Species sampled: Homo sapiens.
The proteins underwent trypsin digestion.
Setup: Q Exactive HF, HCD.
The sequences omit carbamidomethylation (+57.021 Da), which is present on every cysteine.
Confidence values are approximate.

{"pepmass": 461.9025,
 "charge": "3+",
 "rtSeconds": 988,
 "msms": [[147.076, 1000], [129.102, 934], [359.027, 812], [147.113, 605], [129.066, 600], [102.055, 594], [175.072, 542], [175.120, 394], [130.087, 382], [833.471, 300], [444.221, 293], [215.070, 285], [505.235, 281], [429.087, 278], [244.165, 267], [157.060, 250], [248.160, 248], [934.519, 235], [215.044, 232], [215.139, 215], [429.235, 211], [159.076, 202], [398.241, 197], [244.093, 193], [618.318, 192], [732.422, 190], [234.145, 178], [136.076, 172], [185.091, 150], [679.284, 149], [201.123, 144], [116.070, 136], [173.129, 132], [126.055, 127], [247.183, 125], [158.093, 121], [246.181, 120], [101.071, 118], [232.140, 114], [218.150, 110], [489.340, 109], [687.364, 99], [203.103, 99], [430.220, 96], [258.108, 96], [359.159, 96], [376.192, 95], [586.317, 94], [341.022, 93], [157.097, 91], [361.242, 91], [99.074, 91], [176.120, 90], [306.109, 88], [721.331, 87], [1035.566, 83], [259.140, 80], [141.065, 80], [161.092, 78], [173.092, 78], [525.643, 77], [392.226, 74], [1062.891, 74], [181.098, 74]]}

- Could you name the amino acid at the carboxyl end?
  Lysine, written K.

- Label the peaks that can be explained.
    147.113 y1 +K
  248.160 y2 +T
  361.242 y3 +I
  489.340 y4 +K
  732.422 y6 +NE
  833.471 y7 +T
  934.519 y8 +T
  1035.566 y9 +T
  175.072 b2 +SS
  129.102 y1-H2O
  130.087 y1-NH3
  116.070 y2-NH3++
  157.060 b2-H2O
  244.093 b3-H2O
  147.076 a2
  102.055 imm E

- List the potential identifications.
  SSSSTTTNEKITK 99%